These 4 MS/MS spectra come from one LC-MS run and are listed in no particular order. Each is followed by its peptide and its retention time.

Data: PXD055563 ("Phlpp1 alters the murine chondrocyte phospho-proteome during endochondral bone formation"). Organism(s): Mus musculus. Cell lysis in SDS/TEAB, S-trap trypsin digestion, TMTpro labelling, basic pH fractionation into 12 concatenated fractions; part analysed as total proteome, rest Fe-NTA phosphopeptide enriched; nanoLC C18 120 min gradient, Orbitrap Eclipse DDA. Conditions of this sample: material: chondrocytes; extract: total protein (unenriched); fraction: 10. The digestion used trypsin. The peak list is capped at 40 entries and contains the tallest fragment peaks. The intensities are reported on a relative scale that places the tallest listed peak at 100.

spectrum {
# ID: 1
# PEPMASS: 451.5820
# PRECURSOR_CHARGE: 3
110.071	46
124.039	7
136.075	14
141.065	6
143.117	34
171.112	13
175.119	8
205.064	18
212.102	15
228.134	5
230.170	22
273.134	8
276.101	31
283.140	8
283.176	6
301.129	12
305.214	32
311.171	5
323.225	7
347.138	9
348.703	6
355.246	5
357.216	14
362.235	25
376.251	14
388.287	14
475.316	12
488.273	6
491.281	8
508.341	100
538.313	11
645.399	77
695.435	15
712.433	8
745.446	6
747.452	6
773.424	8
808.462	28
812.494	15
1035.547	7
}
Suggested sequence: VAGM(ox)AVYHGK(tmtpro)
Estimated probability: 0.99
Assignments: 110.071 [immonium H], 136.075 [immonium Y], 143.117 [a2], 171.112 [b2], 205.064 [int. GM(ox)], 228.134 [b3], 273.134 [int. YH-CO], 276.101 [int. AGM(ox)], 301.129 [int. YH], 305.214 [tag ion], 311.171 [b4-CH4SO], 347.138 [int. AGM(ox)A], 508.341 [y2], 645.399 [y3], 808.462 [y4]
Eluted at 31.2 min

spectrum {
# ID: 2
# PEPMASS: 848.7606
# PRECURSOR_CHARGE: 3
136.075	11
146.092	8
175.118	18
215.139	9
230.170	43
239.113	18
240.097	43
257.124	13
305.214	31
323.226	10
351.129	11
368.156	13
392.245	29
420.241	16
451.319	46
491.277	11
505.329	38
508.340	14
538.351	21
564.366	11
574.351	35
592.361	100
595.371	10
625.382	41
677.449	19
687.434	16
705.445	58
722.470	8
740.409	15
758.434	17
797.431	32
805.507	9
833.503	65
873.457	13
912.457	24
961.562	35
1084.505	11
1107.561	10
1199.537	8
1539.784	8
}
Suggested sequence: (tmtpro)-SLSLQQQQQDGDN(deam)GDSSK(tmtpro)
Estimated probability: 0.99
Assignments: 257.124 [int. QQ], 305.214 [tag ion], 392.245 [b1], 451.319 [y1], 505.329 [b2], 538.351 [y2], 564.366 [a3], 574.351 [b3-H2O], 592.361 [b3], 625.382 [y3], 677.449 [a4], 687.434 [b4-H2O], 705.445 [b4], 740.409 [y4], 797.431 [y5], 805.507 [a5], 833.503 [b5], 912.457 [y6], 961.562 [b6], 1084.505 [y8], 1199.537 [y9]
Eluted at 59.8 min

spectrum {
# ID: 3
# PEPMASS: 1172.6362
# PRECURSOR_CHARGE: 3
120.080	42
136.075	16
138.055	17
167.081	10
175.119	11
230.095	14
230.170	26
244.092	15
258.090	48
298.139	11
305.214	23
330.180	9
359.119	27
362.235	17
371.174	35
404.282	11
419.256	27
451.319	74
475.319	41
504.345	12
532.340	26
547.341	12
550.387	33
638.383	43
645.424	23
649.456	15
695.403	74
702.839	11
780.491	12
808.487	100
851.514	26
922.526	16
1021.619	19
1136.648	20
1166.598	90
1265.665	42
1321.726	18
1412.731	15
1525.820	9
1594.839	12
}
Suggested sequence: (tmtpro)-GLYGINEDVFLSVPC(cam)ILGQN(deam)GISDVVK(tmtpro)
Estimated probability: 0.99
Assignments: 120.080 [immonium F], 136.075 [immonium Y], 230.095 [int. PC(cam)-CO], 244.092 [int. NE], 258.090 [int. PC(cam)], 305.214 [tag ion], 359.119 [int. NED], 362.235 [b1], 371.174 [int. PC(cam)I], 451.319 [y1], 475.319 [b2], 550.387 [y2], 638.383 [b3], 649.456 [y3], 695.403 [b4], 780.491 [a5], 808.487 [b5], 851.514 [y5], 922.526 [b6], 1021.619 [y7], 1136.648 [y8], 1166.598 [b8], 1265.665 [b9], 1321.726 [y10], 1412.731 [b10], 1525.820 [b11], 1594.839 [b12-H2O]
Eluted at 131.8 min

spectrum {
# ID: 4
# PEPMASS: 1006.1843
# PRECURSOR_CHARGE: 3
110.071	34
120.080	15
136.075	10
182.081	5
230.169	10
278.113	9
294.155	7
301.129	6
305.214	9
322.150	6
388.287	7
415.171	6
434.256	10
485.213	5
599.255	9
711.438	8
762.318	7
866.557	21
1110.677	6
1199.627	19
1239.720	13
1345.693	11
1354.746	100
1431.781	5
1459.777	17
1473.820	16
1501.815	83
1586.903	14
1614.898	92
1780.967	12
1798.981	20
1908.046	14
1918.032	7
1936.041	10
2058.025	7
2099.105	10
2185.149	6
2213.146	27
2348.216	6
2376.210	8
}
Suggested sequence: (tmtpro)-EK(tmtpro)PFEDFLPSHYNYLQFAY
Estimated probability: 0.99
Assignments: 110.071 [immonium H], 120.080 [immonium F], 136.075 [immonium Y], 182.081 [y1], 278.113 [int. YN], 301.129 [int. HY], 305.214 [tag ion], 322.150 [int. PSH], 415.171 [int. HYN], 434.256 [b1], 485.213 [int. PSHY], 599.255 [int. PSHYN], 762.318 [int. PSHYNY], 866.557 [b2], 1110.677 [b4], 1239.720 [b5], 1354.746 [b6], 1473.820 [a7], 1501.815 [b7], 1586.903 [a8], 1614.898 [b8], 1780.967 [b10-H2O], 1798.981 [b10], 1908.046 [a11], 1918.032 [b11-H2O], 1936.041 [b11], 2099.105 [b12], 2185.149 [a13], 2213.146 [b13], 2348.216 [a14], 2376.210 [b14]
Eluted at 114.5 min